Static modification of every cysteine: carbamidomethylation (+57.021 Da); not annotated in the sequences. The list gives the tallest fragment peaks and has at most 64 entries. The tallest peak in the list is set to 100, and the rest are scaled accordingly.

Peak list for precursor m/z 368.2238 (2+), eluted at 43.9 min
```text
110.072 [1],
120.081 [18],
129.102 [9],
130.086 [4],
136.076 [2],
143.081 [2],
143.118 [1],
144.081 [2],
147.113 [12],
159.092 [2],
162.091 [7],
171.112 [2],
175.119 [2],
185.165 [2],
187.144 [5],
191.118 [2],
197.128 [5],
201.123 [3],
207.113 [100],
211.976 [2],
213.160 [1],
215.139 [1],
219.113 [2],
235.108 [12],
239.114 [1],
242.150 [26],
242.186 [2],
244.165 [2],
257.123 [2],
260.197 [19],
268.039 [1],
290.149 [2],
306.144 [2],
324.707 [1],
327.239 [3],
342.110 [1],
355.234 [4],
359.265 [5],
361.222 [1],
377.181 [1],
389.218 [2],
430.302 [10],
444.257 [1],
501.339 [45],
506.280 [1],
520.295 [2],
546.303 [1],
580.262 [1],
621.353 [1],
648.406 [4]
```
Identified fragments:
ion	m/z
y1 +K	147.113
y2 +I	260.197
y3 +V	359.265
y4 +A	430.302
y5 +A	501.339
y6 +F	648.406
y6²⁺	324.707
b2 +SF	235.108
b3 +A	306.144
b4 +A	377.181
y1-H2O	129.102
y1-NH3	130.086
y2-H2O	242.186
a2	207.113
int. AA	143.081
int. AV-CO	143.118
int. AV	171.112
int. VI-CO	185.165
int. FA-CO	191.118
int. VI	213.160
int. FA	219.113
int. AAV	242.150
int. FAA	290.149
int. AAVI	355.234
int. FAAV	389.218
imm F	120.081
Interpretation: SFAAVIK - moderate, 80%; SFAAVLK - very low, 15%
The sequence fits with Ile and with Leu.

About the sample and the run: The origin of the sample is Phaffia rhodozyma. Proteins were digested with trypsin. Data were collected with HCD fragmentation on Q Exactive HF-X.